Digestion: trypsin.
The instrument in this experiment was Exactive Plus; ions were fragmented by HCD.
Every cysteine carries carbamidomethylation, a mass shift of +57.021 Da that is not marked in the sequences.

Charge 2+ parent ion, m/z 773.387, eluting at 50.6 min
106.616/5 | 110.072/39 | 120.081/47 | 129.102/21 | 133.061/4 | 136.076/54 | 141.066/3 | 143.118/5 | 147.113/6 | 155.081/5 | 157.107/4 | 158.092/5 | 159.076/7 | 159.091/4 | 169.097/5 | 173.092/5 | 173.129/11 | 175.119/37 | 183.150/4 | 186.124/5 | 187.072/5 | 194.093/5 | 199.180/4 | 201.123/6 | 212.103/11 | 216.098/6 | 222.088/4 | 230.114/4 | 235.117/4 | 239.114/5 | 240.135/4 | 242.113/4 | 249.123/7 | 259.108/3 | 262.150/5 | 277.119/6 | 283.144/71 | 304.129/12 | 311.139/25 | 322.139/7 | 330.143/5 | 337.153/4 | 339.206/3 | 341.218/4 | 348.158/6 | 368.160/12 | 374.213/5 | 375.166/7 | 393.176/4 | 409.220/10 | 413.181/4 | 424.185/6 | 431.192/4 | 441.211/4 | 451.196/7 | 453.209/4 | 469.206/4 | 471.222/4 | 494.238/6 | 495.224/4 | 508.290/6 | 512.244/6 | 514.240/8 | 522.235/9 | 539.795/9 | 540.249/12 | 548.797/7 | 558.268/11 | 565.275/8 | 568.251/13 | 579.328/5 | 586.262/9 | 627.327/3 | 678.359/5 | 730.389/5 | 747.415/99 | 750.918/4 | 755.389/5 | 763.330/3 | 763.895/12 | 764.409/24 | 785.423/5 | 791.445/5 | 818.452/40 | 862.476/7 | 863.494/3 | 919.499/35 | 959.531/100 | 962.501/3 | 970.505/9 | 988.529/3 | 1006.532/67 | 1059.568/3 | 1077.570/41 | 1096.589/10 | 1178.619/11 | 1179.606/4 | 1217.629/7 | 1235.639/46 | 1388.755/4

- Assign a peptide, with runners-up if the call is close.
  FYGTASTAPAAVFSR
Confidence in the match: confident

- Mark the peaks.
  immonium F at 120.081; immonium Y at 136.076; internal GT-H2O at 141.066; internal TA-H2O at 155.081; y1-H2O at 157.107; y1-NH3 at 158.092; internal GT at 159.076; internal AP at 169.097; internal TA at 173.092; y1 at 175.119; internal GTA-H2O at 212.103; internal GTA at 230.114; internal APA at 240.135; y2 at 262.150; a2 at 283.144; internal YGT-H2O at 304.129; b2 at 311.139; internal YGT at 322.139; b3 at 368.160; y7^2 at 374.213; internal YGTA at 393.176; y3 at 409.220; a4 at 441.211; b4-H2O at 451.196; b4 at 469.206; y4 at 508.290; b5-H2O at 522.235; b5 at 540.249; y5 at 579.328; y7-NH3 at 730.389; y7 at 747.415; y8 at 818.452; y9 at 919.499; y10-H2O at 988.529; y10 at 1006.532; y11-H2O at 1059.568; y11 at 1077.570; y12 at 1178.619; y13-H2O at 1217.629; y13 at 1235.639

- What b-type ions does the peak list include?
  b2, b3, b4 and b5.

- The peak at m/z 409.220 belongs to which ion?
  The identity of the m/z 409.220 peak is y3: the last 3 residues (FSR), charge 1+.

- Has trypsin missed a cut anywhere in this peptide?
  No site was missed.

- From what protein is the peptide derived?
  CRISPR-associated protein, Csd1 family (Moth_0496, Q2RL63), residues 471 to 485 (shared; other genes: 2).